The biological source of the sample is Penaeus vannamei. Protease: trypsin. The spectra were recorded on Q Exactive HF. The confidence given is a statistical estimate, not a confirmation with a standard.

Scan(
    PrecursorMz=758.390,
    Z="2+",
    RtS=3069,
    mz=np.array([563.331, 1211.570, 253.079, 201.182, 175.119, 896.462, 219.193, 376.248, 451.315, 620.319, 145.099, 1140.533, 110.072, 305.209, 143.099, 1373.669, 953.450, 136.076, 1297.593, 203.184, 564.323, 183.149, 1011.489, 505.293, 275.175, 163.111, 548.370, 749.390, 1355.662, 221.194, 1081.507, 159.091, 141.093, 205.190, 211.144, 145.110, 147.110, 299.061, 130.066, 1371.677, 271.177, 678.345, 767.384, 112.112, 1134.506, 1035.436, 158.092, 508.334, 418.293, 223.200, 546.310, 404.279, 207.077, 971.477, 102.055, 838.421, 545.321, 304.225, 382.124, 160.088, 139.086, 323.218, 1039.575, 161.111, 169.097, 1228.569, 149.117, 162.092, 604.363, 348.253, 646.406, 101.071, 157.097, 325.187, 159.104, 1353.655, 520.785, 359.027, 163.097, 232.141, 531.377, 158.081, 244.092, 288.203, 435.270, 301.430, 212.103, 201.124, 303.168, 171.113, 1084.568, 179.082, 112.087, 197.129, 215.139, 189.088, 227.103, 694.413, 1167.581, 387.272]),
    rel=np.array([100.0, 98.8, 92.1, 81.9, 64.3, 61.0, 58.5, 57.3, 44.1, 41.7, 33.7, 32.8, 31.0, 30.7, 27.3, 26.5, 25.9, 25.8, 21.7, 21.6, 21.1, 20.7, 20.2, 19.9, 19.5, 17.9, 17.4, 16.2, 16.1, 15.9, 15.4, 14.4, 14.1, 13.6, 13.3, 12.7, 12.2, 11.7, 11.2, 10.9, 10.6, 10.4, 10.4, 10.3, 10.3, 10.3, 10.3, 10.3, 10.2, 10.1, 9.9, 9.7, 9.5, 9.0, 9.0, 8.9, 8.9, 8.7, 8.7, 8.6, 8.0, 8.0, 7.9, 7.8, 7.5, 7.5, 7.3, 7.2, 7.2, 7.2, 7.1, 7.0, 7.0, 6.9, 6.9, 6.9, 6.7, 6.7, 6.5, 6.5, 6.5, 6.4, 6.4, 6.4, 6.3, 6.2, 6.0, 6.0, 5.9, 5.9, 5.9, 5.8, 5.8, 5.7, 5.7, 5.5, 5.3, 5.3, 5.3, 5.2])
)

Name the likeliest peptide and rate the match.
  [+304.2054]-AEDFADQFLR - firm

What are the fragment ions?
101.071 [immonium Q] | 102.055 [immonium E] | 112.087 [immonium R-17] | 158.092 [y1-17] | 175.119 [y1] | 271.177 [y2-17] | 288.203 [y2] | 348.253 [a1] | 376.248 [b1] | 435.270 [y3] | 505.293 [b2] | 545.321 [y4-18] | 546.310 [y4-17] | 563.331 [y4] | 620.319 [b3] | 678.345 [y5] | 749.390 [y6] | 767.384 [b4] | 838.421 [b5] | 896.462 [y7] | 953.450 [b6] | 1011.489 [y8] | 1081.507 [b7] | 1140.533 [y9] | 1211.570 [b8-17] | 1228.569 [b8]